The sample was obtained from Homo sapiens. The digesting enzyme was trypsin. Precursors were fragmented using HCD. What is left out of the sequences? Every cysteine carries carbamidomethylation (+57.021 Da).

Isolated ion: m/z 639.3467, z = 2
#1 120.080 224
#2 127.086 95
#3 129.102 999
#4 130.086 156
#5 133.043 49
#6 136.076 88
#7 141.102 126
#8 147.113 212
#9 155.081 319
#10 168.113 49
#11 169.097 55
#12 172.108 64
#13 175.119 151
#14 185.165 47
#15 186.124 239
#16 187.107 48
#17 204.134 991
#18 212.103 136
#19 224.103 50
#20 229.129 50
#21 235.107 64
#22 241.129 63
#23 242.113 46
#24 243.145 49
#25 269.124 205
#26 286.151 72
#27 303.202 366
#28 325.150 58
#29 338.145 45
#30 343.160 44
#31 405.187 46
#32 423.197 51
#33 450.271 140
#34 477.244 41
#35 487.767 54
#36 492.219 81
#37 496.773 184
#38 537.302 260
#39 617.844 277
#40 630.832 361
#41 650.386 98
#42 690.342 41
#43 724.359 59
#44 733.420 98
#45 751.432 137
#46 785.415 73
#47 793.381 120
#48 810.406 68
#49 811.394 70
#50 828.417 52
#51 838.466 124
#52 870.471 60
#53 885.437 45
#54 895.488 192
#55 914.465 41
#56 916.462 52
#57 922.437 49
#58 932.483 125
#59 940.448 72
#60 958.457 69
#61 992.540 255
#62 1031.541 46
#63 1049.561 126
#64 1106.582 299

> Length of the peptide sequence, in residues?
Residues: 13.

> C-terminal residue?
It is lysine (K).

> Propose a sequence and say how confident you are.
#1 (carb)-KGGPGSTLSFVGK [secure]

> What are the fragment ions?
y1-H2O 129.102, y2 204.134, y3 303.202, precursor-NH3++ 630.832, GP internal 155.081, y12 1106.582, y5 537.302, y10 992.540, y2-H2O 186.124, imm F 120.080, y1 147.113, b3-NH3 269.124, y9 895.488, y10++ 496.773, y1-NH3 130.086, y4 450.271, y7 751.432, b2-NH3 212.103, y11 1049.561, y8 838.466, y6 650.386, y7-H2O 733.420, GP-CO internal 127.086, b3 286.151, b9-NH3 811.394, b10-NH3 958.457, b9-H2O 810.406, b1 172.108, SF internal 235.107, b8-NH3 724.359, y10-H2O++ 487.767, b9 828.417, b5-NH3 423.197, PGS-H2O internal 224.103, b2 229.129, y2-NH3 187.107, PGS internal 242.113, y11-H2O 1031.541, PGST internal 343.160